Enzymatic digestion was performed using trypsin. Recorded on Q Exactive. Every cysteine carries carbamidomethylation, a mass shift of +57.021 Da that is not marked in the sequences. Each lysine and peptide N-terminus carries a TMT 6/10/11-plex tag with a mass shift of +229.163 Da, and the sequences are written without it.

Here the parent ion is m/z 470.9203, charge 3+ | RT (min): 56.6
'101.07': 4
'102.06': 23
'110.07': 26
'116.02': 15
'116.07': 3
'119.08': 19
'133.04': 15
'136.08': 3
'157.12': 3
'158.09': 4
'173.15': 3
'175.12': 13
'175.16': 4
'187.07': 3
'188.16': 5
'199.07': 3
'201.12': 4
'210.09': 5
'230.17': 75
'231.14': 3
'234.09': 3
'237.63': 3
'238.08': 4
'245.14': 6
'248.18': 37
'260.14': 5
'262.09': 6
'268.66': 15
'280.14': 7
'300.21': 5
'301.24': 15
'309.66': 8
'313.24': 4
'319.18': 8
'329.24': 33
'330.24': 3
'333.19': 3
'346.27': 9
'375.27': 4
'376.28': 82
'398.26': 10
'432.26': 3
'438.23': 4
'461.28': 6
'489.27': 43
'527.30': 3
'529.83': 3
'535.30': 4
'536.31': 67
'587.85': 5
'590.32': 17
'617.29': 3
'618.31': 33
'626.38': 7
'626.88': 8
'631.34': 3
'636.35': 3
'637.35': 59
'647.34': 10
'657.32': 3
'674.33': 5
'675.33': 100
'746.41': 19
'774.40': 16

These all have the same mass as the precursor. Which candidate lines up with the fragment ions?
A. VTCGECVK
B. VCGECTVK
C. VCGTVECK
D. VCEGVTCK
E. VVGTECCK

Selected: D, VCEGVTCK. Counting the matched b and y ions gives 4 for A, 4 for B, 7 for C, 10 for D and 4 for E.

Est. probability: 0.99
Labelled peaks: 102.06 [imm(E)]; 133.04 [imm(C(cam))]; 187.07 [internal-EG]; 201.12 [internal-VT]; 230.17 [cleaved tag]; 234.09 [internal-TC-CO]; 260.14 [y2-NH3++]; 262.09 [internal-TC]; 268.66 [y2++]; 301.24 [a1]; 319.18 [y3++]; 329.24 [b1]; 376.28 [y1]; 461.28 [a2]; 489.27 [b2]; 536.31 [y2]; 590.32 [a3]; 618.31 [b3]; 637.35 [y3]; 647.34 [a4]; 657.32 [b4-H2O]; 675.33 [b4]; 746.41 [a5]; 774.40 [b5]